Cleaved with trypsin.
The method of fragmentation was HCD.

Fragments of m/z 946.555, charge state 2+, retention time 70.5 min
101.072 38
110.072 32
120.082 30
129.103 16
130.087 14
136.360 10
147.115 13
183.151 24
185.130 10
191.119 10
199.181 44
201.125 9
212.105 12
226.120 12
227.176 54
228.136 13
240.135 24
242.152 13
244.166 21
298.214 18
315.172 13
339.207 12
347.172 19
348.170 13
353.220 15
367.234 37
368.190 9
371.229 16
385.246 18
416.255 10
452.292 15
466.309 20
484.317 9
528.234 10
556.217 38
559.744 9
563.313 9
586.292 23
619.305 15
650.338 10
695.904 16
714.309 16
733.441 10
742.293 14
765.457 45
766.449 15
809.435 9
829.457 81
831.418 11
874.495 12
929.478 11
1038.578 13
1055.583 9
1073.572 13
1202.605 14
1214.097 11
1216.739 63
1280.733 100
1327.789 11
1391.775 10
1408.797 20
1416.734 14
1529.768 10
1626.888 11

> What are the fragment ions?
mz,ion
1280.733,y11
829.457,y7
1216.739,y11-CH4SO
227.176,b2
765.457,y7-CH4SO
199.181,a2
101.072,Imm-Q
367.234,b4-H2O
586.292,internal-PM(ox)LVE
244.166,y2
466.309,b5-H2O
1408.797,y12
298.214,b3
385.246,b4
129.103,y1-H2O
695.904,y12-H2O++
371.229,internal-IASV
452.292,internal-PQLL
130.087,y1-NH3
147.115,y1
1038.578,y9-NH3
339.207,internal-PQL
1391.775,y12-NH3
484.317,b5

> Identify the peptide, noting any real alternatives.
LIASVQPQLLPM(ox)LVEPK
Confidence in the match: 99%